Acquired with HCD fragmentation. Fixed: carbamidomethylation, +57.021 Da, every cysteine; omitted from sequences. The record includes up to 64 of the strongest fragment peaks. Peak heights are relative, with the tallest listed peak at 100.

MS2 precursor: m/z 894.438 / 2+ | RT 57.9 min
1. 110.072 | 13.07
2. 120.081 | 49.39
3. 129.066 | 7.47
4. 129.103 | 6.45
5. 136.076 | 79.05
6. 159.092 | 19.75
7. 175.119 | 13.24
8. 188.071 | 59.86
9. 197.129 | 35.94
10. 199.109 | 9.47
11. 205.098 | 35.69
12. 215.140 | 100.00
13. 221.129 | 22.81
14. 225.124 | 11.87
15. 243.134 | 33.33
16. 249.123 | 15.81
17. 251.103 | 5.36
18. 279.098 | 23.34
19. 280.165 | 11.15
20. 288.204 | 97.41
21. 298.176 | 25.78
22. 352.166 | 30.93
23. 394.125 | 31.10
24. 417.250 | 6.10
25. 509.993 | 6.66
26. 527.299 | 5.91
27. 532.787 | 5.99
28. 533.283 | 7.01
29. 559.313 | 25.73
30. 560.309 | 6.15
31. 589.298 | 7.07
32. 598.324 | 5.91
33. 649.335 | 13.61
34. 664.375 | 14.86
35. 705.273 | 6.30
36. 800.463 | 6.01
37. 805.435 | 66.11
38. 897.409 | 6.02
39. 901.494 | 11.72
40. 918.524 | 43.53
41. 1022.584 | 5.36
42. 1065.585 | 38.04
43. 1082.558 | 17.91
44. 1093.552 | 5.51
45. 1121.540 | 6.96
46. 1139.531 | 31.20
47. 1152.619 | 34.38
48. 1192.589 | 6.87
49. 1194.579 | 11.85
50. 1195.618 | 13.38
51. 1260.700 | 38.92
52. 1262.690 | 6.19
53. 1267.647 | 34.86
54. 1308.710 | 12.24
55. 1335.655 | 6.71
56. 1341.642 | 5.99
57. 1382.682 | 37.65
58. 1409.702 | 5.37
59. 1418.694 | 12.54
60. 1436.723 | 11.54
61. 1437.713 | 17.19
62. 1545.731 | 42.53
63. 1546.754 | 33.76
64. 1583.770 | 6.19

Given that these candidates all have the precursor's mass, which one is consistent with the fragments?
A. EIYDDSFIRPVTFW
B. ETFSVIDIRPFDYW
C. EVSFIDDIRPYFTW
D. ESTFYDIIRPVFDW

A
b and y ions matched to peaks: 15 for A, 2 for B, 3 for C and 2 for D.

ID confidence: 0.99
Peak annotations: y1 205.098, y2 352.166, y5 649.335, y6 805.435, y7 918.524, y8 1065.585, y9 1152.619, y10 1267.647, y11 1382.682, y12 1545.731, b2 243.134, b9 1139.531, b11 1335.655, b12 1436.723, b13 1583.770, y7-NH3 901.494, b2-H2O 225.124, b6-H2O 705.273, b9-H2O 1121.540, b12-H2O 1418.694, a2 215.140, internal-PV 197.129, internal-TF-CO 221.129, internal-TF 249.123, internal-YD-CO 251.103, internal-YD 279.098, internal-PVT-H2O 280.165, internal-PVT 298.176, internal-YDD 394.125, imm(F) 120.081, imm(Y) 136.076, imm(W) 159.092